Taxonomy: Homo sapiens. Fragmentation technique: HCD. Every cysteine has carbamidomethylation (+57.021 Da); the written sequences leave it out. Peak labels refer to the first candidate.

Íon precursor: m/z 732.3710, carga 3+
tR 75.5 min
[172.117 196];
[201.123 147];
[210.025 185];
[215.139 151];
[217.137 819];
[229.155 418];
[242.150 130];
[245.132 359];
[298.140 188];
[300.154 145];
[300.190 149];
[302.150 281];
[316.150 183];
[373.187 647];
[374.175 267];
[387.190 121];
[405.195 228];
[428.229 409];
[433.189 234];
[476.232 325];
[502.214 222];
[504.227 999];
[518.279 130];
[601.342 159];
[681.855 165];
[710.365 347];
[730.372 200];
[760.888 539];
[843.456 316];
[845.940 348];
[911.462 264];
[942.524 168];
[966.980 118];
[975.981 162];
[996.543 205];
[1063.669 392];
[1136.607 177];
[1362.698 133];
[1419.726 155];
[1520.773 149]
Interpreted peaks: 201.123 [LS internal], 215.139 [IT internal], 217.137 [a2], 245.132 [b2], 300.190 [VLS internal], 302.150 [MGI internal], 374.175 [b3], 681.855 [y12++], 710.365 [y13++], 730.372 [y6], 760.888 [y14++], 843.456 [y7], 845.940 [y16++], 911.462 [y17++], 942.524 [y8], 966.980 [y18-H2O++], 975.981 [y18++], 1136.607 [y10], 1362.698 [y12], 1419.726 [y13], 1520.773 [y14]
Possible peptides:
1. MLEMGITGPEGHVLSRPEEL: 0.90
Modified residues: none
Molecular formula: C94H155N25O31S2
Intensity explained: 50%
Cleavages seen: 10 of 19
Protein match: Dihydropyrimidinase-related protein 3 (DPYSL3, Q14195)
Protein positions: 212-231
Species: Homo sapiens
Residues the ladder does not order: M1-L2, G5-I6, P9-E10, G11-H12, S15-L20